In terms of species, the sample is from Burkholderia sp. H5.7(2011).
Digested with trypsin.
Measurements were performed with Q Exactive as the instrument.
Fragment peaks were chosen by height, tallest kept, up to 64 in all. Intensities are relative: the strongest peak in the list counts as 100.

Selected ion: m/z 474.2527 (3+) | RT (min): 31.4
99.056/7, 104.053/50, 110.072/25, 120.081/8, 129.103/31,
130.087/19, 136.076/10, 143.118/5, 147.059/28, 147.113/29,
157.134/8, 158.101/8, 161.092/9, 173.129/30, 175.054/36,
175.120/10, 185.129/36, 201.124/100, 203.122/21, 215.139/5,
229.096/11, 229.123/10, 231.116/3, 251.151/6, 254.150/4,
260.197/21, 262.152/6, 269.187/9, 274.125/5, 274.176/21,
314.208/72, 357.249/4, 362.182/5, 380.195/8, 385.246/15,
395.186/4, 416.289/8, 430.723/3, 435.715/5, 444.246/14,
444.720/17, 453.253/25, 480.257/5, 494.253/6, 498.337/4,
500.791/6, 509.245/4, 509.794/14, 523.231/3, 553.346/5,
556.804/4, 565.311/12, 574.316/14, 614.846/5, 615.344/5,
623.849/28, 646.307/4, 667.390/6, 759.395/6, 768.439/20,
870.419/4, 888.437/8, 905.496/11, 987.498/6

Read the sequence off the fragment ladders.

The precursor ion (m/z 474.2527, charge 3+) has a neutral mass of 1419.736 Da.

Stepping through the y ions from the C-terminus, beginning from water plus a proton (19.018):
y1 147.113: +128.095 = K
y2 260.197: +113.084 = L/I
y? 416.289: +156.092 = a mass that would fit R, or G + V
y? 553.346: +137.057 = H
y? 667.390: +114.044 = N
y? 768.439: +101.049 = T
y? 905.496: +137.057 = H
Gap between the last y ion and the whole peptide (MH+): 515.25 = a gap, left open

Start at 1.007 (a proton) and follow the b series from the N-terminus:
b? 175.054: +174.047 = a mass that would fit S + S
b? 274.125: +99.071 = V

From b 274.125, y 905.496 and the neutral mass: 242.13 = a mass that would fit E + L/I, or K + N

These steps get as far as <gap 174.047>V<gap 242.13>HTNH<gap 156.092>LK, leaving the gaps open. L stands for leucine or isoleucine, which have the same mass.

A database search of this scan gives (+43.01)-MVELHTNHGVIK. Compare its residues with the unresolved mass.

174.047 Da is (+43.01)-M, whose residues add up to 174.046.
242.13 Da is EL, whose residues add up to 242.127.
156.092 Da is GV, whose residues add up to 156.090.
Peptide mass: 1419.729 Da (calculated).

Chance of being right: 0.90
Fragment annotation:
147.113 y1
260.197 y2
416.289 y4
553.346 y5
667.390 y6
768.439 y7
905.496 y8
453.253 y8^2+
509.794 y9^2+
574.316 y10^2+
623.849 y11^2+
175.054 b1
274.125 b2
129.103 y1-18
130.087 y1-17
444.246 y8-18^2+
500.791 y9-18^2+
565.311 y10-18^2+
614.846 y11-18^2+
523.231 b9-17^2+
147.059 a1
251.151 internal LH
362.182 internal ELH-18
380.195 internal ELH
104.053 immonium M
110.072 immonium H
615.344 y11-18^2+ isotope